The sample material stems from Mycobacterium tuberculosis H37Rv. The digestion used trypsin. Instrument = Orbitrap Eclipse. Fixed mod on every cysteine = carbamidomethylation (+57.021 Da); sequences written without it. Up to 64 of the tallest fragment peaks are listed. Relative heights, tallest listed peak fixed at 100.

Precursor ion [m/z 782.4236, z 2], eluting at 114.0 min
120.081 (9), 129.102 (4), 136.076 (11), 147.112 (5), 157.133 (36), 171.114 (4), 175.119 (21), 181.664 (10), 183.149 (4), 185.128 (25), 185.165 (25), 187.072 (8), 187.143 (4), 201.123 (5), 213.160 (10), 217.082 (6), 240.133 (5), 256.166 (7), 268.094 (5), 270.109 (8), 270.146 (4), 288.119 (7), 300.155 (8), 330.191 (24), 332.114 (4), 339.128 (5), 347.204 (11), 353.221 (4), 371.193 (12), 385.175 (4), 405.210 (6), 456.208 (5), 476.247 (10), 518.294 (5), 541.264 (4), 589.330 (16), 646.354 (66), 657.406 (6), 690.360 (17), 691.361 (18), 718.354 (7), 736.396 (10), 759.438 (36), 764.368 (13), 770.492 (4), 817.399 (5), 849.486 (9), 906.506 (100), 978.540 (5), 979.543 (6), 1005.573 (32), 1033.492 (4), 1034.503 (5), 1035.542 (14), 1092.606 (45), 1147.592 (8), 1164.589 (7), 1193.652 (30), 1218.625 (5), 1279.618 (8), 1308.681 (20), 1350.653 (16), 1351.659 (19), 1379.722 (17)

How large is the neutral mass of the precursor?
The calculation (m/z − 1.00728) × 2 returns 1562.833 Da.

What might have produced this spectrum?
ALADTSVFIGIEATR
How sure: almost certain

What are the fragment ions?
906.506 = y8, 646.354 = y6, 1092.606 = y10, 759.438 = y7, 157.133 = a2, 1005.573 = y9, 1193.652 = y11, 185.128 = b2, 175.119 = y1, 1308.681 = y12, 1379.722 = y13, 690.360 = y13^2+, 589.330 = y5, 371.193 = b4, 347.204 = y3, 476.247 = y4, 120.081 = F immonium, 300.155 = internal LAD, 187.072 = internal AD, 270.109 = internal ADT-H2O, 288.119 = internal ADT, 256.166 = b3, 217.082 = internal DT, 541.264 = b6-H2O, 171.114 = internal IG